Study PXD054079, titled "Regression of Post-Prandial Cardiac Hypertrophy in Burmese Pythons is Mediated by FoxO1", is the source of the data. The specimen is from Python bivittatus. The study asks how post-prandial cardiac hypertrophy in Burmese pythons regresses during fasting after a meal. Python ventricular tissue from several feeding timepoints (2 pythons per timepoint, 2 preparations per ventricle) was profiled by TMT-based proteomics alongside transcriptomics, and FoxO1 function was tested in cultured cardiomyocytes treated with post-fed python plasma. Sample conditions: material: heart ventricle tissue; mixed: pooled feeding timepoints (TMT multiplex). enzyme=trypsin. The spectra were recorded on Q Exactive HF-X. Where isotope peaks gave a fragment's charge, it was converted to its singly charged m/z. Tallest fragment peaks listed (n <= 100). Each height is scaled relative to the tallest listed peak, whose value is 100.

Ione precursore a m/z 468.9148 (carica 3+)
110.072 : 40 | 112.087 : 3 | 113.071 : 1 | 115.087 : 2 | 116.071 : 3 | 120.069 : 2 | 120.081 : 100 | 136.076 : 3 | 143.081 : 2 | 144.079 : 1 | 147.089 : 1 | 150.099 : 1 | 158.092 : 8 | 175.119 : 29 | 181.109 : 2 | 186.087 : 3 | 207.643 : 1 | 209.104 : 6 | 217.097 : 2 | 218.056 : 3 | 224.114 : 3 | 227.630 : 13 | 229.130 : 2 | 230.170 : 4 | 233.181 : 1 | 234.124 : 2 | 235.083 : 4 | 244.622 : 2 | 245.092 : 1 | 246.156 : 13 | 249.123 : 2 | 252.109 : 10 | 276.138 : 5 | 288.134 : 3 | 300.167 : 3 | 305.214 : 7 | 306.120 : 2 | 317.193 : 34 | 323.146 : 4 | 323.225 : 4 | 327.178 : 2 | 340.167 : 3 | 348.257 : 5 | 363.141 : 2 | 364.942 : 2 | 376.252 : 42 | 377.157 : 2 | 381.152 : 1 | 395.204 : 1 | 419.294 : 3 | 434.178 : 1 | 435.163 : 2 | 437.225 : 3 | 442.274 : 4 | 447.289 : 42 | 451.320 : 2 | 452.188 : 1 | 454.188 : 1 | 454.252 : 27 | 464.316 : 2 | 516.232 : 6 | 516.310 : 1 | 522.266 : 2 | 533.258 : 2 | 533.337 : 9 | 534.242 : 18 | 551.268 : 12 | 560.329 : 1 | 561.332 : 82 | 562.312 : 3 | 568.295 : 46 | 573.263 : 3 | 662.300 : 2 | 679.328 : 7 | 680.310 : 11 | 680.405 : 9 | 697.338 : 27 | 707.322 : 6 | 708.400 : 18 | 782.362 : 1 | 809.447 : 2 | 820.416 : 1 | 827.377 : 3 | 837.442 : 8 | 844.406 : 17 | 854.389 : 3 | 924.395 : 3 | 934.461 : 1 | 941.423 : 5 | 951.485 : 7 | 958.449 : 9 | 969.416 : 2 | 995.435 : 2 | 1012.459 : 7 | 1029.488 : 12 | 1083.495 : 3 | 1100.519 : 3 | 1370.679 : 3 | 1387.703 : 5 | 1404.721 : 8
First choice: (+304.21)-AANFENHAAR
Reliability: high
PTMs: a TMTpro tag on the N-terminus
Formula: C54[13C]7H94N18[15N]2O18
Theoretical neutral mass: 1403.7231 Da
Precursor error: -0.3 ppm
Explained intensity: 84%
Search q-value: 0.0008
Species: Python bivittatus
Measured neutral mass: 1403.723 Da
Peak annotations: 110.072 [imm H]; 112.087 [imm R-NH3]; 115.087 [internal AA-CO]; 120.081 [imm F]; 143.081 [internal AA]; 158.092 [y1-NH3]; 175.119 [y1]; 181.109 [internal HA-CO]; 186.087 [internal AN]; 209.104 [internal HA]; 224.114 [internal NH-CO]; 227.630 [y4^2]; 229.130 [y2-NH3]; 246.156 [y2]; 252.109 [internal NH]; 276.138 [y5-NH3^2]; 300.167 [y3-NH3]; 305.214 [tag ion]; 317.193 [y3]; 323.146 [internal NHA]; 340.167 [y6-H2O^2]; 348.257 [a1]; 363.141 [internal ENH-H2O]; 376.252 [b1]; 381.152 [internal ENH]; 419.294 [a2]; 437.225 [y4-NH3]; 447.289 [b2]; 452.188 [internal ENHA]; 454.252 [y4]; 533.337 [a3]; 551.268 [y5-NH3]; 561.332 [b3]; 568.295 [y5]; 679.328 [y6-H2O]; 680.310 [y6-NH3]; 680.405 [a4]; 697.338 [y6]; 708.400 [b4]; 809.447 [a5]; 820.416 [b5-NH3]; 827.377 [y7-NH3]; 837.442 [b5]; 844.406 [y7]; 934.461 [b6-NH3]; 941.423 [y8-NH3]; 951.485 [b6]; 958.449 [y8]; 1012.459 [y9-NH3]; 1029.488 [y9]; 1404.721 [parent]